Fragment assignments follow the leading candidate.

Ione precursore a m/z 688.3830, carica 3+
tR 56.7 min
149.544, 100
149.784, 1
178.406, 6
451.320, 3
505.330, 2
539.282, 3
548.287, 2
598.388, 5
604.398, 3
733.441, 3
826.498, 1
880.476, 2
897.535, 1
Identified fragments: 451.320 (y1 +K[TMTpro]), 598.388 (y2 +F), 826.498 (y4 +DI), 897.535 (y5 +A), 505.330 (b2 +[TMTpro]-TV), 604.398 (b3 +V), 733.441 (b4 +E), 880.476 (b5 +M[Oxidation])
Rank 1: [TMTpro]-TVVEM[Oxidation]NTAADIFK[TMTpro] (0.99)
Mods: a TMTpro tag on the N-terminus, oxidation on M5 and a TMTpro tag on K13; Chemical formula: C79[13C]14H153N17[15N]4O28S; Explained intensity: 15%; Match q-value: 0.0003; Protein match: Cohesin subunit SA-2 (STAG2, Q8N3U4); Termini: one end was not made by the enzyme

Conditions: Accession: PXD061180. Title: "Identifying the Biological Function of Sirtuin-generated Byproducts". Sample: Homo sapiens. Experimental condition: strain: HCT116; material: cell lysate; extract: soluble fraction after 48-58 °C heat gradient; multiplexed treatments: water control, O-acetyl-ADP-ribose, ADP-ribose, nicotinamide, NAD, AMP (1 mM each). Digest: trypsin. Tandem mass spectra were obtained on Orbitrap Fusion Lumos by means of HCD fragmentation.